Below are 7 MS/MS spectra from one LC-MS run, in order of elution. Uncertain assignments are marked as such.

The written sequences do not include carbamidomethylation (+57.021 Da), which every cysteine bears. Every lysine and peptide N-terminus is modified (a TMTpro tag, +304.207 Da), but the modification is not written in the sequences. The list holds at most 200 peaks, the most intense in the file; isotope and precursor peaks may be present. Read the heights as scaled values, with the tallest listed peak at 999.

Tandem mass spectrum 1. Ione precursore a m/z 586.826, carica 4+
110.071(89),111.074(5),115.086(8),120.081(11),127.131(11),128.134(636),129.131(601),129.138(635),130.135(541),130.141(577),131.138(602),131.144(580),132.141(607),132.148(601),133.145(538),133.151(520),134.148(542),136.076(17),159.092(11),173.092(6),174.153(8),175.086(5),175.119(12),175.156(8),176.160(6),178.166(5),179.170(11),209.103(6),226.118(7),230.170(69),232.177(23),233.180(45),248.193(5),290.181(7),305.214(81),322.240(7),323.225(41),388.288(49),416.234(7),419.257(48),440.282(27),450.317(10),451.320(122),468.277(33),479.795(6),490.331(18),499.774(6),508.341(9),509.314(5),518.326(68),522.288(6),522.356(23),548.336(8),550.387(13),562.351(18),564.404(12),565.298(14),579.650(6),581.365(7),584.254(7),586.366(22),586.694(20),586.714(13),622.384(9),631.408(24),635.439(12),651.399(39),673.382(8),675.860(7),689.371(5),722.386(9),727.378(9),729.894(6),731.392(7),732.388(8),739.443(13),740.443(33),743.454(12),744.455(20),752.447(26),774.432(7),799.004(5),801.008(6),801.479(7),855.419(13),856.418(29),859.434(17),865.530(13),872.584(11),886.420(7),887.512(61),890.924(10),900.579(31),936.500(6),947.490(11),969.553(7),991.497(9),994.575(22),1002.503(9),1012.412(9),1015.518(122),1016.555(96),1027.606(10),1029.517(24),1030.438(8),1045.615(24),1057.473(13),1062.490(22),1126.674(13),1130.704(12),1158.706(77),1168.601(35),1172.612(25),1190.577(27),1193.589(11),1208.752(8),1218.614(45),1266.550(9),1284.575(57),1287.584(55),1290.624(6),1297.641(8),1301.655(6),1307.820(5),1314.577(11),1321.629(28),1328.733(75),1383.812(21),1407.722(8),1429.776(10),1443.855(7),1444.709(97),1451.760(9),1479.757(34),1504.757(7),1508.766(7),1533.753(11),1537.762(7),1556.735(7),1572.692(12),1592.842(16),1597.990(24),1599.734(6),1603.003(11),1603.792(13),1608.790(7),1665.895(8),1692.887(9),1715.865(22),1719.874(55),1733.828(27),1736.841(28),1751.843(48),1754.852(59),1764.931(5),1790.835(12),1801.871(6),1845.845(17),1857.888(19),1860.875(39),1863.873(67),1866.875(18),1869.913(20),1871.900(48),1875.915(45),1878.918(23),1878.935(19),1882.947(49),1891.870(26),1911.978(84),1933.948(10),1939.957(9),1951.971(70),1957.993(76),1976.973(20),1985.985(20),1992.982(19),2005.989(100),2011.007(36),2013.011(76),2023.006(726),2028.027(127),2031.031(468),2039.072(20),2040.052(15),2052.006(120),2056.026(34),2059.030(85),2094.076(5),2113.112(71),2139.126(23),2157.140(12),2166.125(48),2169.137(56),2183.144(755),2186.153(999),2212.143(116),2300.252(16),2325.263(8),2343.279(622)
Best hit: YKPESDELTAEK and a sodium ion in place of a proton (+21.982 Da), position not fixed by the fragments
Certainty: possible, 40%
Measured neutral mass: 2343.275 Da
Explained peaks:
ion	m/z
reporter	128.134
reporter	129.138
reporter	132.141
reporter	131.138
reporter	129.131
reporter	132.148
reporter	131.144
reporter	130.141
reporter	134.148
reporter	130.135
reporter	133.145
reporter	133.151
y1+	451.320
y10+	1444.709
y6+	1016.555
tag ion	305.214
b6+	1328.733
y8+	1218.614
y3+	651.399
b7+	1479.757
b1+	468.277
b2+	900.579
a1+	440.282
y4+	752.447
y2-H2O+	562.351
Imm-Y	136.076
b8+	1592.842
b4+	1126.674
y5+	865.530
a2+	872.584
b11++	947.490
reporter	127.131
a7+	1451.760
y6-H2O++	499.774
b10+	1764.931

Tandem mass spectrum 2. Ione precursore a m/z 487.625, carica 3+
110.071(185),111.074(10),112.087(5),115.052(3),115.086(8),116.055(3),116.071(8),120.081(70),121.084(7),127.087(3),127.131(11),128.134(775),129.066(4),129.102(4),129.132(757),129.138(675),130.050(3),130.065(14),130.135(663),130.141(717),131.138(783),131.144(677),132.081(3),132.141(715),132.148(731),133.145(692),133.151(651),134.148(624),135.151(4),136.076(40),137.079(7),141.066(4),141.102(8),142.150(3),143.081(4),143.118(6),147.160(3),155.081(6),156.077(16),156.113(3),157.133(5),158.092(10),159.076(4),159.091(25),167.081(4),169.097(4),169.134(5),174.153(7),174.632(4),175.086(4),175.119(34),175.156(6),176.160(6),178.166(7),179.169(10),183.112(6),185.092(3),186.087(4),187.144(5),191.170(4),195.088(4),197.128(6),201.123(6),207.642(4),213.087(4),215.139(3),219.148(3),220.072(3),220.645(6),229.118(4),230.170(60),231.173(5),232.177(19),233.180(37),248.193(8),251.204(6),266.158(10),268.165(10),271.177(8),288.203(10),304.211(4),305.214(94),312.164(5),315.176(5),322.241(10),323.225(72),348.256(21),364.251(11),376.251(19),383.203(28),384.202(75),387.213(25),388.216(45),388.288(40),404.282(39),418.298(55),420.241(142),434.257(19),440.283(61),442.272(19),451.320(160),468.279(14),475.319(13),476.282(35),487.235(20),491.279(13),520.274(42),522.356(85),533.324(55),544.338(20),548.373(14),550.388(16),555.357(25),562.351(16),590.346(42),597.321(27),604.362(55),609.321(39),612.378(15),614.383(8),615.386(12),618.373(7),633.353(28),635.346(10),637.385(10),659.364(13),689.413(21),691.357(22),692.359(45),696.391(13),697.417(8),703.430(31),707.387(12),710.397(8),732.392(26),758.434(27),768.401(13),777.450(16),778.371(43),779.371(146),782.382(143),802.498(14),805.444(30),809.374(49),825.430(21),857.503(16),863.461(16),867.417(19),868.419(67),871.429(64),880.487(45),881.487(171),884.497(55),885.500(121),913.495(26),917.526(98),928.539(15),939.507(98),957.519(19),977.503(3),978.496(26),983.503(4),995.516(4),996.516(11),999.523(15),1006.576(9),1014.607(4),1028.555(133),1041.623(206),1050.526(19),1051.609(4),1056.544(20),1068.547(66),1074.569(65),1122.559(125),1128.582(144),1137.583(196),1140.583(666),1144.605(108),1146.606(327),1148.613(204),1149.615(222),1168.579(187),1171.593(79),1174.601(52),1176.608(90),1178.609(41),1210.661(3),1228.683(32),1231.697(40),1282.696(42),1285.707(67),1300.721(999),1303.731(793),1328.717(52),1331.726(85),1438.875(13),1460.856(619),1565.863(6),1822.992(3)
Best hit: DLAVVDAK + a sodium ion in place of a proton (+21.982 Da) (site open)
Certainty: possible, 40%
Measured neutral mass: 1459.853 Da
Explained peaks:
ion	m/z
reporter	131.138
reporter	128.134
reporter	129.132
reporter	132.148
reporter	130.141
reporter	132.141
reporter	133.145
reporter	131.144
reporter	129.138
reporter	130.135
reporter	133.151
reporter	134.148
precursor+	1460.856
y7+	1041.623
y1+	451.320
b1+	420.241
b6+	939.507
tag ion	305.214
y2+	522.356
b2+	533.324
b3+	604.362
b4+	703.430
y4+	758.434
y5+	857.503
y6+	928.539
b5+	802.498
y3+	659.364
reporter	127.131
reporter	135.151

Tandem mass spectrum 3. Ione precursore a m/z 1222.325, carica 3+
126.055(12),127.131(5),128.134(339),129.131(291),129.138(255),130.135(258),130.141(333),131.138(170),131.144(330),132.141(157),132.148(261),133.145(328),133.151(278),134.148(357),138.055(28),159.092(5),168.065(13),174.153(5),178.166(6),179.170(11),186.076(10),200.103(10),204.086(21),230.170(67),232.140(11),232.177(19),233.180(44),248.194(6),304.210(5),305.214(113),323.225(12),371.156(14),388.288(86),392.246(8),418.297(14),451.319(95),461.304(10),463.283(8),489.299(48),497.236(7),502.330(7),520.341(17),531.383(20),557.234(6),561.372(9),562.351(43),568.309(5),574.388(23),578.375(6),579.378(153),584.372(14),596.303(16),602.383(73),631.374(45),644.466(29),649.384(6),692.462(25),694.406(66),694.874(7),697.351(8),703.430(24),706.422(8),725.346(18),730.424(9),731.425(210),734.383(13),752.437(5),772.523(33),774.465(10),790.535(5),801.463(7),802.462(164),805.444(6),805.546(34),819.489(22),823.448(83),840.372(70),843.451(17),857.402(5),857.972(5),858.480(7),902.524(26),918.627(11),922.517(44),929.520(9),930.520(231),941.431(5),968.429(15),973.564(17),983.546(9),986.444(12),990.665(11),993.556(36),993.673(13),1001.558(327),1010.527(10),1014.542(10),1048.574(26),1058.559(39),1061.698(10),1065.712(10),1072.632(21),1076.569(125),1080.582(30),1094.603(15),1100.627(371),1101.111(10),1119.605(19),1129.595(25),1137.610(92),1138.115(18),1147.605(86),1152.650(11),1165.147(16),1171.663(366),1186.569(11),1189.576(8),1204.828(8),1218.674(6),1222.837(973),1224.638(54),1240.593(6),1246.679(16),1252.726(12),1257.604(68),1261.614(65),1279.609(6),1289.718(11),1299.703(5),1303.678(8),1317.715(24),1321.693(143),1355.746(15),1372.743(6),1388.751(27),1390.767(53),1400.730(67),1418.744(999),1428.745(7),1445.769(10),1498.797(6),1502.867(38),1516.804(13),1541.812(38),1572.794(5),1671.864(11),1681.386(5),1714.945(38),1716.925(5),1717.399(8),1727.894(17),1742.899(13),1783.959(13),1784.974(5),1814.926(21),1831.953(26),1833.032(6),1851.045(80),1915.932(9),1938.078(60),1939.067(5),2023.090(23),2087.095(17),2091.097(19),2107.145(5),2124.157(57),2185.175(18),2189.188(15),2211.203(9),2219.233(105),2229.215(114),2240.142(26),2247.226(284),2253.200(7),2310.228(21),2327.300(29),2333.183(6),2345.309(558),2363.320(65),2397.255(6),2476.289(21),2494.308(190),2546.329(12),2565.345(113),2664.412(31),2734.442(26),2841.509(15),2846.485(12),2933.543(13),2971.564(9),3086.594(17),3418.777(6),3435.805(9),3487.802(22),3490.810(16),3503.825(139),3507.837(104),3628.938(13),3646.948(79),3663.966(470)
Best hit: PSLEAQAVAPSGEWSKPPSGSAVEDQK
Certainty: confident, 99%
Modified residues: only the fixed ones; Formula: C143[13C]21H261N35[15N]6O52; Share of listed intensity explained: 66%; Measured neutral mass: 3663.953 Da
Explained peaks:
ion	m/z
y11+	1418.744
b8+	1100.627
b9+	1171.663
reporter	134.148
reporter	128.134
reporter	130.141
reporter	131.144
reporter	133.145
b7+	1001.558
reporter	129.131
b16+	2247.226
reporter	133.151
reporter	132.148
reporter	130.135
reporter	129.138
b6+	930.520
b4+	731.425
y18+	2494.308
reporter	131.138
b5+	802.462
reporter	132.141
y2+	579.378
y10+	1321.693
b16-H2O+	2229.215
tag ion	305.214
y19+	2565.345
a16+	2219.233
y1+	451.319
y8+	1137.610
y4+	823.448
y12+	1851.045
b3+	602.383
y11-H2O+	1400.730
y3+	694.406
y13+	1938.078
y14+	2124.157
y9+	1224.638
b2+	489.299
y5+	922.517
y2-NH3+	562.351
b13+	1541.812
y6+	993.556
y20+	2664.412
y7+	1080.582
a6+	902.524
a4+	703.430
a3+	574.388
y18-H2O+	2476.289
y16+	2310.228
b15+	1814.926
a8+	1072.632
y8-H2O+	1119.605
b25+	3086.594
a7+	973.564
b14+	1727.894
int SK	520.341
b11+	1355.746
int PSGE	371.156
b3-H2O+	584.372
y22-NH3+	2846.485
int AQ	200.103
a2+	461.304
a5+	774.465
b24+	2971.564
y2-H2O+	561.372
b7-H2O+	983.546
y10-H2O+	1303.678
int WSK	706.422
int SK-H2O	502.330
int PPSGSA	497.236
y15+	2253.200
y17+	2397.255
int PSGEW	557.234
y4-H2O+	805.444
y12-H2O+	1833.032
reporter	127.131
Imm-W	159.092
y13+ M+1	1939.067
y14-NH3+	2107.145

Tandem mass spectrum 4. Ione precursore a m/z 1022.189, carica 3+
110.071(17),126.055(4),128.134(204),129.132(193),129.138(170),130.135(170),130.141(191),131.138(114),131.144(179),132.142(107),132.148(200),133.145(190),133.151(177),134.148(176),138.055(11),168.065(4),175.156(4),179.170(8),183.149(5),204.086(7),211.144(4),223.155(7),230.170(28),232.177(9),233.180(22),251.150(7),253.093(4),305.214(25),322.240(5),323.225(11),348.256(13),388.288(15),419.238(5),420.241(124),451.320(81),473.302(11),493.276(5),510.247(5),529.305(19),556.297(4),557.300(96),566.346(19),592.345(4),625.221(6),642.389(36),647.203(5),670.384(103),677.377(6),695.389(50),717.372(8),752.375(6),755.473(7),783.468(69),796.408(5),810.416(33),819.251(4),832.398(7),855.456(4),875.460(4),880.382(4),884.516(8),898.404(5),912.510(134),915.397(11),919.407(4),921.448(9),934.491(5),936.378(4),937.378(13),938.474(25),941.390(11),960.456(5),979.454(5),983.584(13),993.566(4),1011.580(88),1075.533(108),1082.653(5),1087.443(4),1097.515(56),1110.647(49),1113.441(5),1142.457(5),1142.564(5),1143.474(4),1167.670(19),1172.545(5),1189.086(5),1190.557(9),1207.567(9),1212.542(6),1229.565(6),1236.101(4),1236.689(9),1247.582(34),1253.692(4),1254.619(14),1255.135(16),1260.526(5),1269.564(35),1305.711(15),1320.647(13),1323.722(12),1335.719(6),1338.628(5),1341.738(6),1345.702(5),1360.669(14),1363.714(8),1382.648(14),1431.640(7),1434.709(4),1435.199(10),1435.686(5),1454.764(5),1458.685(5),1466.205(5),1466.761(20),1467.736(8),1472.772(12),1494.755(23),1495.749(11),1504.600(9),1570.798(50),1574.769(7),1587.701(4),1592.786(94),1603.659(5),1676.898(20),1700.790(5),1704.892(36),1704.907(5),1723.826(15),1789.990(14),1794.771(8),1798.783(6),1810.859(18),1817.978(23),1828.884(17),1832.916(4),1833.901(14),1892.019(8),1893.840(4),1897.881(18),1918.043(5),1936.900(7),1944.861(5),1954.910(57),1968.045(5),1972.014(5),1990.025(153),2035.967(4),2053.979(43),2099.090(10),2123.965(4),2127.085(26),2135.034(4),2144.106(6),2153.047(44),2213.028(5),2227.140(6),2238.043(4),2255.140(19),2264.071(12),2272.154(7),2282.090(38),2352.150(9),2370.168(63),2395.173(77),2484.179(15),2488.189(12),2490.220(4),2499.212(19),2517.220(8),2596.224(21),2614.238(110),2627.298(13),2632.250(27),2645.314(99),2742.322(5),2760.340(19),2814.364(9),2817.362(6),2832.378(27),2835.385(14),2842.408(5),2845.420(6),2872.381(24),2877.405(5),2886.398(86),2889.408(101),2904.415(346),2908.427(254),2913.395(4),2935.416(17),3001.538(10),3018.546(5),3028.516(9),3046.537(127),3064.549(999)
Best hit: unassigned
Measured neutral mass: 3063.545 Da

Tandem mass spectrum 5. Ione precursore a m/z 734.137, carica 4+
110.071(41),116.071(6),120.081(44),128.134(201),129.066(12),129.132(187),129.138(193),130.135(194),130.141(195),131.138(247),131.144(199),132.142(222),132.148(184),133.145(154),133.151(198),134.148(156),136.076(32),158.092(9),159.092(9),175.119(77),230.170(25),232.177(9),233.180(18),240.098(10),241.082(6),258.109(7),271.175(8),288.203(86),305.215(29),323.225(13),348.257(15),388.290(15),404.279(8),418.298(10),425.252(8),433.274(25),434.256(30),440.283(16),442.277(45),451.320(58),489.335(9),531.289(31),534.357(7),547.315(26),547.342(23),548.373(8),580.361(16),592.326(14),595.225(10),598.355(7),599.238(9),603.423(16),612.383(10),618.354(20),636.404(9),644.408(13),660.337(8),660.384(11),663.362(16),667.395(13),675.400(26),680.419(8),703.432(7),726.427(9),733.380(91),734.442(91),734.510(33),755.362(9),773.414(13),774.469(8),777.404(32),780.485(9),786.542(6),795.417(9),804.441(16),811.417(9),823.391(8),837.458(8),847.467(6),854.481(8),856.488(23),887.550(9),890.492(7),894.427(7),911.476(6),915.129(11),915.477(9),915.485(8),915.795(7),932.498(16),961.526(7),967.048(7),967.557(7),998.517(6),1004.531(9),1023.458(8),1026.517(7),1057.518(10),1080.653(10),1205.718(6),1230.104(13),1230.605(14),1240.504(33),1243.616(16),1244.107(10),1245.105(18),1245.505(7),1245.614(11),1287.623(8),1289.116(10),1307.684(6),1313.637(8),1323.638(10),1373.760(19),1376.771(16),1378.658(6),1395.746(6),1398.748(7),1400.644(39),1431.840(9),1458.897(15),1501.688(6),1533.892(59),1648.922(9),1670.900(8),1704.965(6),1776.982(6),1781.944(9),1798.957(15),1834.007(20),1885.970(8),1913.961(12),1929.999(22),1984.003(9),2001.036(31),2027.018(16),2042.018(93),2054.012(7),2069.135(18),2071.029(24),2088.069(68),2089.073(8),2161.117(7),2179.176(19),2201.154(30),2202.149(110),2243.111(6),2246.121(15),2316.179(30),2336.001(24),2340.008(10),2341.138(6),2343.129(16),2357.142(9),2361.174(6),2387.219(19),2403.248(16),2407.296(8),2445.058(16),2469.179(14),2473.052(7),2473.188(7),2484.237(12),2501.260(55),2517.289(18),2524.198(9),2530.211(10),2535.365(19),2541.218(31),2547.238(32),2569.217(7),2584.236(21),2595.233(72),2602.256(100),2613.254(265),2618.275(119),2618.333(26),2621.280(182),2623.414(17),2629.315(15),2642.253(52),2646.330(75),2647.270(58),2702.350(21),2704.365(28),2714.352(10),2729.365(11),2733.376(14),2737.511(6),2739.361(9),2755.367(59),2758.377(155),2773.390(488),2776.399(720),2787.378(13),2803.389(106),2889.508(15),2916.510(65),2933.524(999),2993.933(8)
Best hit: QNADISAMQDTINKLENELR, carrying a sodium ion in place of a proton (+21.982 Da) at an undetermined site
Certainty: possible, 40%
Measured neutral mass: 2932.519 Da
Explained peaks:
ion	m/z
precursor+	2933.524
reporter	131.138
reporter	132.142
reporter	128.134
reporter	131.144
reporter	133.151
reporter	130.141
reporter	130.135
reporter	129.138
reporter	129.132
reporter	132.148
reporter	134.148
reporter	133.145
y2+	288.203
y1+	175.119
b18+	2646.330
y15+	2088.069
y10+	1533.892
y19+	2501.260
b10+	1400.644
y4+	531.289
y14+	2001.036
y17+	2316.179
y16+	2201.154
tag ion	305.215
a18+	2618.333
b2+	547.315
b1+	433.274
y15-NH3+	2071.029
y13+	1929.999
b3+	618.354
y18+	2387.219
b17+	2517.289
b16+	2403.248
b18-NH3+	2629.315
y12+	1798.957
y6+	773.414
y19-NH3+	2484.237
y8++	660.384
b7+	1004.531
y12-NH3+	1781.944
y1-NH3+	158.092
y14-NH3+	1984.003
y5+	660.337
y15+ M+1	2089.073
y11+	1670.900
b6-H2O+	915.485
y2-NH3+	271.175
b14+	2161.117
b11+	1501.688
y7+	1205.718

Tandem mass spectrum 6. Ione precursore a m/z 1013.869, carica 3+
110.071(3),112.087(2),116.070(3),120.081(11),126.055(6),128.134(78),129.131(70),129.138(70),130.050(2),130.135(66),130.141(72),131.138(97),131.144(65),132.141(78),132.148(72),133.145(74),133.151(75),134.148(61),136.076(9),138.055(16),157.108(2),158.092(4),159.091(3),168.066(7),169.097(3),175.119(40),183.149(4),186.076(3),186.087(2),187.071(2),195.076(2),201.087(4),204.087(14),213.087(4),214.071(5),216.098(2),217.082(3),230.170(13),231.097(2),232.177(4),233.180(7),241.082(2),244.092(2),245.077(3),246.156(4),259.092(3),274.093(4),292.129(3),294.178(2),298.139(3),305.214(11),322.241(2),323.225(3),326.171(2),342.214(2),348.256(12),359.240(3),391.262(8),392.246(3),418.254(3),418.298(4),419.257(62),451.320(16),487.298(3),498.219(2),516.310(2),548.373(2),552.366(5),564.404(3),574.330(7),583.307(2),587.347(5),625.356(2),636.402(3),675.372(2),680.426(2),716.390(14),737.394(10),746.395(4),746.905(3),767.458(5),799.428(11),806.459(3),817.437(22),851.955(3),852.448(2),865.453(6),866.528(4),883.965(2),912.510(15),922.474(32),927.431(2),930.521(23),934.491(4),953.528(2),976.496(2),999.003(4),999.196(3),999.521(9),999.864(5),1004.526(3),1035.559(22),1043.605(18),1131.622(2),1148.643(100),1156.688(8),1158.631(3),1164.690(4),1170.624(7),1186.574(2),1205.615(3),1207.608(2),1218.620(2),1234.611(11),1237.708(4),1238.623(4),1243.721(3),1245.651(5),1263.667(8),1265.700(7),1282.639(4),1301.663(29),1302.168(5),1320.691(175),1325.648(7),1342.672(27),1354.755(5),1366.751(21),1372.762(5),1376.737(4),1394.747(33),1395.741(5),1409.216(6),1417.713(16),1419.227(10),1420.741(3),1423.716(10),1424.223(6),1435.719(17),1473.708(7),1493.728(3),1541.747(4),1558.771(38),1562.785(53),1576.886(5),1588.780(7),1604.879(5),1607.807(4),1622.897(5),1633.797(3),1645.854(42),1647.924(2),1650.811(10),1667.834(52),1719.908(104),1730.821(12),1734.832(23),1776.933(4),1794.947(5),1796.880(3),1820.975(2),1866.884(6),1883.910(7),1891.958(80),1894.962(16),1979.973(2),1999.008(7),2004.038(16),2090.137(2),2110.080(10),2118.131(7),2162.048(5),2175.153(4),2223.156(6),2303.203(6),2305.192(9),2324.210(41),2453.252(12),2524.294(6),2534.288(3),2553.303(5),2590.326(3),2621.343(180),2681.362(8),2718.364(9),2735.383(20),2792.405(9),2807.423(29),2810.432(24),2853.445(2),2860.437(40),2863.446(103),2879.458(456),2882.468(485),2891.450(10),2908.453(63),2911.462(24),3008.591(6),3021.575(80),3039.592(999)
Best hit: NPAETLLLSEPLDGDLLGQYSQLAR plus a sodium ion in place of a proton (+21.982 Da), site not determined
Certainty: probable, 90%
Measured neutral mass: 3038.585 Da
Explained peaks:
ion	m/z
precursor+	3039.592
y24+	2621.343
y12+	1320.691
b13+	1719.908
y10+	1148.643
reporter	131.138
b15+	1891.958
reporter	128.134
reporter	132.141
reporter	133.151
reporter	133.145
reporter	130.141
reporter	132.148
reporter	129.131
reporter	129.138
reporter	130.135
reporter	131.144
b1+	419.257
reporter	134.148
y15+	1645.854
y21+	2324.210
y1+	175.119
b10+	1394.747
y8+	922.474
b6+	930.521
b5+	817.437
y9+	1035.559
a10+	1366.751
b7+	1043.605
y13+	1435.719
y13-H2O+	1417.713
b6-H2O+	912.510
b4+	716.390
y22+	2453.252
tag ion	305.214
b5-H2O+	799.428
y6+	737.394
y19+	2110.080
Imm-Y	136.076
b8+	1156.688
b22+	2681.362
a1+	391.262
y11+	1263.667
y17+	1883.910
y5+	574.330
b17+	2118.131
b19+	2303.203
y23+	2524.294
y20+	2223.156
y7+	865.453
y17-NH3+	1866.884
b12+	1604.879
b3+	587.347
y11-H2O+	1245.651
b21+	2553.303
b10+ M+1	1395.741
a12+	1576.886
b10-H2O+	1376.737
y1-NH3+	158.092
y2+	246.156
b14+	1776.933
b18+	2175.153
y18++	999.003
b9+	1243.721
y4+	487.298
int PAE	298.139
y3+	359.240
y16+	1796.880
int PLD	326.171
y10-NH3+	1131.622
y22-NH3++	1218.620
Imm-R-NH3	112.087
a17+	2090.137
y1-H2O+	157.108
y18-NH3+	1979.973
b2+	516.310
int PLDGD	498.219
y3-NH3+	342.214
int PAETLL	625.356

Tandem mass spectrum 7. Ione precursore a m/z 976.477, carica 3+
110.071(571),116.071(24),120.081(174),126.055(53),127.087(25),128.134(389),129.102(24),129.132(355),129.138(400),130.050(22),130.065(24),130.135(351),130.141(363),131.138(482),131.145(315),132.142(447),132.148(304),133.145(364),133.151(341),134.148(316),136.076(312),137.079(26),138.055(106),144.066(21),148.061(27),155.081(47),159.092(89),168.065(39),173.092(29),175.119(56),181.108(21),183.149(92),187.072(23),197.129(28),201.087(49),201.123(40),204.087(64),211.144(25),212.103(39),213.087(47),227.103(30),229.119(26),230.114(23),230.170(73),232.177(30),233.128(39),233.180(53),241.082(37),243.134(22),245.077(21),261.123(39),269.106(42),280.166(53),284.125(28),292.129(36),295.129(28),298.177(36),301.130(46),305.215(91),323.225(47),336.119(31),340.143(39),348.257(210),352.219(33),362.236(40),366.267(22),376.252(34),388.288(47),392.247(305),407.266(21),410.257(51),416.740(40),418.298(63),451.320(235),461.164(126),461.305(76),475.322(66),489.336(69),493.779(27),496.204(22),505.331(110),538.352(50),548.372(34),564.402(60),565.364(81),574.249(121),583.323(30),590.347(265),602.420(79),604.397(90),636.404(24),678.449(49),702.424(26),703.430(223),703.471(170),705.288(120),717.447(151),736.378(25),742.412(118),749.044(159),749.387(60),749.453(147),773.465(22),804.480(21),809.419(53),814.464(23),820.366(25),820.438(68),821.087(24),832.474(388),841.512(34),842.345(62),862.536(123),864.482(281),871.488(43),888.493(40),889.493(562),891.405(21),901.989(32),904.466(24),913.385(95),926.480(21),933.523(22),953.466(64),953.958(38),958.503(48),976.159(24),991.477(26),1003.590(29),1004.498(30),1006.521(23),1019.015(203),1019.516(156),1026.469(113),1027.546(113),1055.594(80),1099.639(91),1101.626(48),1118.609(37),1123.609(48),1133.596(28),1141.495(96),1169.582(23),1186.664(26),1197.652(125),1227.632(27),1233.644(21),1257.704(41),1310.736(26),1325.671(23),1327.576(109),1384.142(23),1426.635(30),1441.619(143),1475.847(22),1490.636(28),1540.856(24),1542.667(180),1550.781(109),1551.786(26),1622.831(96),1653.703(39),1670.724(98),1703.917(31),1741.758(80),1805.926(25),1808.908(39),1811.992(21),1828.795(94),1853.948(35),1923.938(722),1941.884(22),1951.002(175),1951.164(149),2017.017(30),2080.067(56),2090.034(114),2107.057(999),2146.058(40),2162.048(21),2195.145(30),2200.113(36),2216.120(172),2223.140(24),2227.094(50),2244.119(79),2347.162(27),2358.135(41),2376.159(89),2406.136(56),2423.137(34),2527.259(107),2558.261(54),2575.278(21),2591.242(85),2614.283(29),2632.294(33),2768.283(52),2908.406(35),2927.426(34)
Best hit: no reliable match
Measured neutral mass: 2926.409 Da

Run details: Taxon: Rattus norvegicus. Sample details: material: hippocampus; time: aged (70 weeks old at start); tmt mix: ethanol gavage and water gavage rats; fraction: 24. The peptides come from proteins digested with trypsin. Mass spectrometer used: Q Exactive HF.